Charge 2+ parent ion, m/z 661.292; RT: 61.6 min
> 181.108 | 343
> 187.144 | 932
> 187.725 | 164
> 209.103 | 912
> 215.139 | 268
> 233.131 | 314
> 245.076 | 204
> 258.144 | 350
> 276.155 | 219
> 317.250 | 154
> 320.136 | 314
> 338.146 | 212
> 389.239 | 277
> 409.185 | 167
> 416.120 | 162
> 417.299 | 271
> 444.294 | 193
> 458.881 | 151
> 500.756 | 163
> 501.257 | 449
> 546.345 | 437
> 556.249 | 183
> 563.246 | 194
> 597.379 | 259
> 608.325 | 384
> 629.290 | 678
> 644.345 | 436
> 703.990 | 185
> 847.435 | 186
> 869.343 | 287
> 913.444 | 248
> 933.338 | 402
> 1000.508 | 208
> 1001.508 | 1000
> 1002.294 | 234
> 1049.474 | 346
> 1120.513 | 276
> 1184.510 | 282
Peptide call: HAEAFM[+15.9949]DDIEK
Confidence in the match: 99%
Alternative assignments: none found
PTMs: oxidation on M6
Cleavages seen: 7 of 10
From protein: Succinate/fumarate oxidoreductase, iron-sulfur protein, putative (CT2041, Q8KAW0)
Position in protein: 262-272
Protein's organism: Chlorobaculum tepidum
Residues the ladder does not order: M6-D8, E10-K11
Fragment matches: 181.108 is a_2, 209.103 is b_2, 258.144 is y_2-H2O, 276.155 is y_2, 320.136 is b_3-H2O, 338.146 is b_3, 389.239 is y_3, 409.185 is b_4, 556.249 is b_5, 629.290 is parent-CH4SO++, 869.343 is b_8-CH4SO, 933.338 is b_8, 1049.474 is y_9-CH4SO, 1120.513 is y_10-CH4SO, 1184.510 is y_10

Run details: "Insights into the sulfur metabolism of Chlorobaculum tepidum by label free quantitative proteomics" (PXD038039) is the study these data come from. The sample analysed here came from Chlorobaculum tepidum TLS. Sample details: material: whole cell lysate; time: 40 hours post incubation. Protein cleavage by trypsin. Ions fragmented via HCD.